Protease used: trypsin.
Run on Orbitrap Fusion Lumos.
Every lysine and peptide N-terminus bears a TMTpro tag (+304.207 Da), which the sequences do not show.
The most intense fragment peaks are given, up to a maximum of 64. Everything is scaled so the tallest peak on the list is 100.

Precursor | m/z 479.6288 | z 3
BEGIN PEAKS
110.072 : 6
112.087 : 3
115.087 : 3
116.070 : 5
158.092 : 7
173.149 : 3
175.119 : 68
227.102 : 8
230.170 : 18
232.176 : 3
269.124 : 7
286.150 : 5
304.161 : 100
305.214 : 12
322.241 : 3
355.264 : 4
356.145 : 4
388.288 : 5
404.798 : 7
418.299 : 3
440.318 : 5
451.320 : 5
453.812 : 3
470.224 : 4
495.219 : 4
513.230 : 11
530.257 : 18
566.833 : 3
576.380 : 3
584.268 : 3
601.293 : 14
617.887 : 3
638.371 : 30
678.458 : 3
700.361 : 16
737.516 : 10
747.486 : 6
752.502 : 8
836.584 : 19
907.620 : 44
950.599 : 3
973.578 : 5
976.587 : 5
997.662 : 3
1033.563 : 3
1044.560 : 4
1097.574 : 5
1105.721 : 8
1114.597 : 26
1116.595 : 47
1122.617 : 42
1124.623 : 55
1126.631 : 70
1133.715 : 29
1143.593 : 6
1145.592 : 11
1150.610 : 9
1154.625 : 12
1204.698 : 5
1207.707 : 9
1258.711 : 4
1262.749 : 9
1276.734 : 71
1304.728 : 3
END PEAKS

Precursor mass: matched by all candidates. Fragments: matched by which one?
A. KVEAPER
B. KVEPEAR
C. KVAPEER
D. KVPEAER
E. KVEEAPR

Candidate C. The b and y ion matches total 8 for A, 6 for B, 10 for C, 8 for D and 6 for E.

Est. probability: 95%
Fragment assignments: 112.087 Imm-R-NH3; 158.092 y1-NH3; 175.119 y1; 286.150 y2-H2O; 304.161 y2; 305.214 cleaved tag; 356.145 int PEE; 513.230 y4-NH3; 530.257 y4; 584.268 y5-NH3; 601.293 y5; 700.361 y6; 737.516 b1; 836.584 b2; 907.620 b3; 1105.721 a5; 1133.715 b5; 1262.749 b6